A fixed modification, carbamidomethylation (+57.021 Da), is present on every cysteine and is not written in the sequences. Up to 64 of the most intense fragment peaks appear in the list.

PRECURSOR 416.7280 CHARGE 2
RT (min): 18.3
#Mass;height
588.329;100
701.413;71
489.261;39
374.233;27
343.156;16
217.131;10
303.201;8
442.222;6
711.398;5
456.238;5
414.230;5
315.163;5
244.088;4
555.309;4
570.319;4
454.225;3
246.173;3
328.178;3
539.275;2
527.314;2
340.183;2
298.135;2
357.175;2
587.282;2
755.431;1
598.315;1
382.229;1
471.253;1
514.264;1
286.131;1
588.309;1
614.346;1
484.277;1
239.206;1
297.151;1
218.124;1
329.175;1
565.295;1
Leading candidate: MLVDAGVK (near certain, 99%)
Elemental formula: C36H65N9O11S
Precursor mass error: -13.2 ppm
Matched intensity: 80%
Bond coverage: 6 of 7
Precursor neutral mass: 831.441 Da
Cleavage: one end was not made by the enzyme
Order not shown by the fragments: V7-K8
Fragment assignments: 217.131 = a2 | 303.201 = y3 | 343.156 = internal VDAG | 374.233 = y4 | 471.253 = y5-H2O | 489.261 = y5 | 570.319 = y6-H2O | 587.282 = b6 | 588.329 = y6 | 701.413 = y7

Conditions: Digestion was done with trypsin.